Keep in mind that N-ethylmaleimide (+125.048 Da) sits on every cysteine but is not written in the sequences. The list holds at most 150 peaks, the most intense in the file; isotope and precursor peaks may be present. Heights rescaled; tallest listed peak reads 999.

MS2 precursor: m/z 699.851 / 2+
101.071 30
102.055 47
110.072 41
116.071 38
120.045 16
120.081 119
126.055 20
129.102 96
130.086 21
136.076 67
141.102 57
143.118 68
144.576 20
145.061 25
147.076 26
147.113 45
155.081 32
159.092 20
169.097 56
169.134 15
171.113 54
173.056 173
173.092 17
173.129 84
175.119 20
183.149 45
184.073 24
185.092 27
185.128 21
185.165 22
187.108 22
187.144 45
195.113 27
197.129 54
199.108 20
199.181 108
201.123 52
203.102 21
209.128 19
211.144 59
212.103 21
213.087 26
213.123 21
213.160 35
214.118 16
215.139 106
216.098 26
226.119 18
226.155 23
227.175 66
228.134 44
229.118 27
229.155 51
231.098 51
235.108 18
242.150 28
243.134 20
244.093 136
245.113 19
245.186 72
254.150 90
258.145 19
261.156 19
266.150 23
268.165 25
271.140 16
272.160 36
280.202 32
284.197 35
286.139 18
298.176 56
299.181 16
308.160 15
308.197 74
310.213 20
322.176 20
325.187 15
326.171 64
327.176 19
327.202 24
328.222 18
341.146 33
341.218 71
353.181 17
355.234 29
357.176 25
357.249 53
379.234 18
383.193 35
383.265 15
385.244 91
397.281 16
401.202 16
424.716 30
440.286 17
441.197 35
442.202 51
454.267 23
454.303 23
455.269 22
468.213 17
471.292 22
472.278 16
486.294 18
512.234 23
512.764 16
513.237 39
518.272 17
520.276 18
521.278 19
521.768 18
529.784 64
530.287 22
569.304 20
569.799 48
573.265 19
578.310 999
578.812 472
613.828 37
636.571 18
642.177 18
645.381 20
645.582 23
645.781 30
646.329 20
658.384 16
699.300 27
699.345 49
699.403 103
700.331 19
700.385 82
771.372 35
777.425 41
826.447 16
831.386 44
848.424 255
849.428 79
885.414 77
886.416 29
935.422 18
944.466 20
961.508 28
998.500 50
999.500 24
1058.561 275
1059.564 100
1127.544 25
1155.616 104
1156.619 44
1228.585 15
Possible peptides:
- GLTEINGCEPLK | 90%
Modified residues: only the fixed ones
Matched intensity: 11%
Backbone bonds with an ion: 8 of 11
Protein: E1 ubiquitin-activating enzyme (uba-1, Q27481)
Position in protein: 307-318
Species: Caenorhabditis elegans
Neutral mass: 1397.687 Da
Identified fragments:
147.113,y1+ +K
357.249,y3+ +PL
486.294,y4+ +E
771.372,y6+ +GC
885.414,y7+ +N
998.500,y8+ +I
1127.544,y9+ +E
1228.585,y10+ +T
171.113,b2+ +GL
272.160,b3+ +T
401.202,b4+ +E
129.102,y1-H2O+
130.086,y1-NH3+
254.150,b3-H2O+
383.193,b4-H2O+
143.118,a2+
102.055,imm E
886.416,y7+ isotope
999.500,y8+ isotope

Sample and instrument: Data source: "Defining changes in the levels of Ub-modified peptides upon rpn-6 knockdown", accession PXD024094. The origin of the sample is Caenorhabditis elegans. Sample conditions: material: whole worms; genotype: wild type; time: day 5 of adulthood; extract: diGly (K-ε-GG) peptide enrichment; treatment: vector RNAi (control). Digest: trypsin. Data were collected with HCD fragmentation on Q Exactive HF.